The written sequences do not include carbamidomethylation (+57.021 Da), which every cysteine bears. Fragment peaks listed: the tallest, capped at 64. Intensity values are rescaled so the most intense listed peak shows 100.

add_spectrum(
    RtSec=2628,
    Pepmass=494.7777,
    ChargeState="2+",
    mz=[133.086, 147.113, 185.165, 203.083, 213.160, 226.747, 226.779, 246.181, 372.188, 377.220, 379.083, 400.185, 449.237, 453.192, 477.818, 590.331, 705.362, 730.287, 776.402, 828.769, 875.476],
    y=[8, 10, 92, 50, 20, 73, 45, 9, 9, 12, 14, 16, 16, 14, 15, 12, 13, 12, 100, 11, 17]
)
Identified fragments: y1 147.11 | a2 185.17 | b2 213.16 | y2 246.18 | y3 377.22 | int(VADN) 400.19 | y5 590.33 | y6 705.36 | y7 776.40 | y8 875.48
Peptide call: IVADNVMVK (prob. 0.99)
Formula: C43H77N11O13S | Monoisotopic mass: 987.5423 Da | Mass error: -1.5 ppm | Matched intensity: 53% | Backbone bonds with an ion: 7 of 8 | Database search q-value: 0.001 | Cleavage: one end was not made by the enzyme | Residues the ladder does not order: N5-V6

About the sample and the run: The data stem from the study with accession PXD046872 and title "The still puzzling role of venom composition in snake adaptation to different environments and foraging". Recorded for this sample: material: venom (pooled per species); extract: in-solution tryptic digest (FASP); setting: wild-caught, Amazon rainforest. Cleavage enzyme: trypsin. Acquired on Orbitrap Exploris 480.